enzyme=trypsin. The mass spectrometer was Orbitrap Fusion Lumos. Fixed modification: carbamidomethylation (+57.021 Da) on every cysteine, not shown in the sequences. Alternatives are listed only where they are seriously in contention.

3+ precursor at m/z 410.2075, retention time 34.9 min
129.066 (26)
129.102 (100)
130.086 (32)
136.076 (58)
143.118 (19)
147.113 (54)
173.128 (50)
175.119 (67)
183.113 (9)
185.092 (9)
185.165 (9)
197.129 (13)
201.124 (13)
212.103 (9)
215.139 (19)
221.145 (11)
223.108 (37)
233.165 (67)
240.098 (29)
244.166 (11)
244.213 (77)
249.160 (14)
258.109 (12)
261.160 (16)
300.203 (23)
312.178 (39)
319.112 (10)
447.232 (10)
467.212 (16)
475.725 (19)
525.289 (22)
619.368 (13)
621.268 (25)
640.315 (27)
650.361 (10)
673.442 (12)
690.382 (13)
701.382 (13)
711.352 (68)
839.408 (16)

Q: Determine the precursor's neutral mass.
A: The calculation (m/z − 1.00728) × 3 returns 1227.601 Da.

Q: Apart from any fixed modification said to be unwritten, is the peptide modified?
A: Modifications to report: none.

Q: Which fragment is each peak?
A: 175.119 [y1], 312.178 [y2], 525.289 [y4], 640.315 [y5], 711.352 [y6], 839.408 [y7], 261.160 [b2], 475.725 [y8-H2O(2+)], 233.165 [a2]

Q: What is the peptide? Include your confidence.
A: FLEQADNVHR
Estimated probability: 99%
Could also be: none found

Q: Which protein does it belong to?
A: Uncharacterized protein (EHI_108730, C4M837), residues 453 to 462.